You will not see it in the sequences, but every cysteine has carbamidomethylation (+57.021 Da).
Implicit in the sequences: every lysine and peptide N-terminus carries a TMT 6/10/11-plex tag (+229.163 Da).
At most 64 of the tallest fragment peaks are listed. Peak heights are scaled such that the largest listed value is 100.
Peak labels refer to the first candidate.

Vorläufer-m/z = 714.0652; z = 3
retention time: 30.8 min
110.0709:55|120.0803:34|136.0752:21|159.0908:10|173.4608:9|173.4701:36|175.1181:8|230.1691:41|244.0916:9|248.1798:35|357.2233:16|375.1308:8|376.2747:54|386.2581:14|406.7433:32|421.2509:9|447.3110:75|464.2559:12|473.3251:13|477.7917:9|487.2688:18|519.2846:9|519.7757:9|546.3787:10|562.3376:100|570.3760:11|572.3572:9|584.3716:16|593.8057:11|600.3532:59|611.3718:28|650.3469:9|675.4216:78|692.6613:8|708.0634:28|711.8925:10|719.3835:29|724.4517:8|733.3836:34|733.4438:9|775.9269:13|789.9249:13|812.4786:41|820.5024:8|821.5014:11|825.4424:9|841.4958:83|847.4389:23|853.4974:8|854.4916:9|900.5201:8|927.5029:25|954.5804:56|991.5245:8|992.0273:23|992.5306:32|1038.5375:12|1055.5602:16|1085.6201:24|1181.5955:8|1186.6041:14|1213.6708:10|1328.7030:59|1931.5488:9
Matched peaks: 376.27 = y1 +K, 447.31 = y2 +A, 562.34 = y3 +D, 675.42 = y4 +L, 812.48 = y5 +H, 406.74 = y5++, 927.50 = y6 +D, 464.26 = y6++, 1055.56 = y7 +Q, 1186.60 = y8 +M, 593.81 = y8++, 650.35 = y9++ +L, 487.27 = b2 +EQ, 600.35 = b3 +L, 841.50 = b5 +IQ, 954.58 = b6 +L, 1085.62 = b7 +M, 1213.67 = b8 +Q, 1328.70 = b9 +D, 733.38 = b10++ +H, 789.92 = b11++ +L, 847.44 = b12++ +D, 1038.54 = y7-NH3, 519.28 = y7-H2O++, 519.78 = y7-NH3++, 572.36 = a3, 708.06 = parent-H2O+++, 244.09 = internal QD, 375.13 = internal MQD, 110.07 = imm. H, 230.17 = tag ion
Putative IDs:
- EQLIQLMQDHLDAK (prob. 99%)
Modifications: only the fixed ones
Formula: C88[13C]8H160N22[15N]2O28S
Theoretical neutral mass: 2139.1764 Da
Precursor error: -1.2 ppm
From protein: Mediator of RNA polymerase II transcription subunit 7 (CTHT_0064270, G0SEM4)
Protein positions: 171-184
Order taken from the database: E1-Q2, I4-Q5

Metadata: Sample from Thermochaetoides thermophila. The protease used was trypsin. For these measurements the instrument was Q Exactive Plus and fragmentation was done by HCD.